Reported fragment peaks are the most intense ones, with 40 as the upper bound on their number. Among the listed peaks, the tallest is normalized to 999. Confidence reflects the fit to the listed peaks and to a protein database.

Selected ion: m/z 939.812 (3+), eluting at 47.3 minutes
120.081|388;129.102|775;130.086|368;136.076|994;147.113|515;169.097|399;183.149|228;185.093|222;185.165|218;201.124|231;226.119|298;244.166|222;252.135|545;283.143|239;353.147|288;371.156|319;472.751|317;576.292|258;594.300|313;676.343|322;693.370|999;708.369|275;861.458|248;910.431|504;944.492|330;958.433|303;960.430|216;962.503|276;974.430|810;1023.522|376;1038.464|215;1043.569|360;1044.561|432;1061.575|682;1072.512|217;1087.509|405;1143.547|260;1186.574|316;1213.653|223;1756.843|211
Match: QLHSQVPATVPAN[+0.9840]SSIVLPM[+15.9949]SFYADK 0.65; or QLHSQVPATVPANSSIVLPM[+15.9949]SFYADK as its M+1 isotope 0.15
Neutral mass: 2816.414 Da
Explained peaks for the leading candidate: 693.370 = b6, 136.076 = Imm-Y, 974.430 = y8, 129.102 = y1-H2O, 1061.575 = b10, 147.113 = y1, 910.431 = y8-CH4SO, 1087.509 = y9, 169.097 = int(PA), 120.081 = Imm-F, 1023.522 = y9-CH4SO, 130.086 = y1-NH3, 1043.569 = b10-H2O, 944.492 = b9-H2O, 676.343 = b6-NH3, 371.156 = int(PAN[+0.9840]S), 472.751 = b9-H2O++, 1186.574 = y10, 594.300 = b5, 962.503 = b9, 576.292 = b5-H2O, 861.458 = b8, 201.124 = int(TV), 1756.843 = y16

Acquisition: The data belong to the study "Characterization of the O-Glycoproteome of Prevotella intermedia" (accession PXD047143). Source species: Prevotella intermedia ATCC 25611 = DSM 20706. Sample conditions: strain: ATCC 25611. The peptides result from digestion with trypsin. The mass spectrometer was Orbitrap Fusion Lumos.